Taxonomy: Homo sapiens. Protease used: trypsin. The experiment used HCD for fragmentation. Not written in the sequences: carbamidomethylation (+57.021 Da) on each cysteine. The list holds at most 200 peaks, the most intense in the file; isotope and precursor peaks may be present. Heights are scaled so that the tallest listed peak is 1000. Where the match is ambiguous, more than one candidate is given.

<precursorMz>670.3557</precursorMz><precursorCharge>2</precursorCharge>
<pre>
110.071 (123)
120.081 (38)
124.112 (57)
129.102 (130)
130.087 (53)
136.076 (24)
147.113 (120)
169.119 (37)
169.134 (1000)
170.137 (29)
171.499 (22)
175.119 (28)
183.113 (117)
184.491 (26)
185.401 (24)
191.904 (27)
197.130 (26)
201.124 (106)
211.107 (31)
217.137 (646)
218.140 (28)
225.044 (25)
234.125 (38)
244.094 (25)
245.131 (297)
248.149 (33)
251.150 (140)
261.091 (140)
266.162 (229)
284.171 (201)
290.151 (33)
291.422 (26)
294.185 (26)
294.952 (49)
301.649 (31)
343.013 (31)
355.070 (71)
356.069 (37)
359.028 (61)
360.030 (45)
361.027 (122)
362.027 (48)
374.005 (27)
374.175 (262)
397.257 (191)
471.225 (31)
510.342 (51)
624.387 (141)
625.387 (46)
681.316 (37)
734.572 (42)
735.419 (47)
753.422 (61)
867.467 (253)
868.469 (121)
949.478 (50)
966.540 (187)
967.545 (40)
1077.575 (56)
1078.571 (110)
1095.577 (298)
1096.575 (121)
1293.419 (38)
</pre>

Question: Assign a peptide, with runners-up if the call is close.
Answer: LMEVNENILHK (prob. 99%)

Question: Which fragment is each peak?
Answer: 110.071 [imm(H)] | 129.102 [y1-18] | 130.087 [y1-17] | 147.113 [y1] | 217.137 [a2] | 218.140 [a2 isotope] | 244.094 [int(NE)] | 245.131 [b2] | 251.150 [int(LH)] | 261.091 [int(ME)] | 266.162 [y2-18] | 284.171 [y2] | 374.175 [b3] | 397.257 [y3] | 510.342 [y4] | 624.387 [y5] | 625.387 [y5 isotope] | 735.419 [y6-18] | 753.422 [y6] | 867.467 [y7] | 868.469 [y7 isotope] | 966.540 [y8] | 967.545 [y8 isotope] | 1077.575 [y9-18] | 1078.571 [y9-17] | 1095.577 [y9] | 1096.575 [y9 isotope]

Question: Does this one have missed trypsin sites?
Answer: No, none.

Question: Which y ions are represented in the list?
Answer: y1, y2, y3, y4, y5, y6, y7, y8 and y9.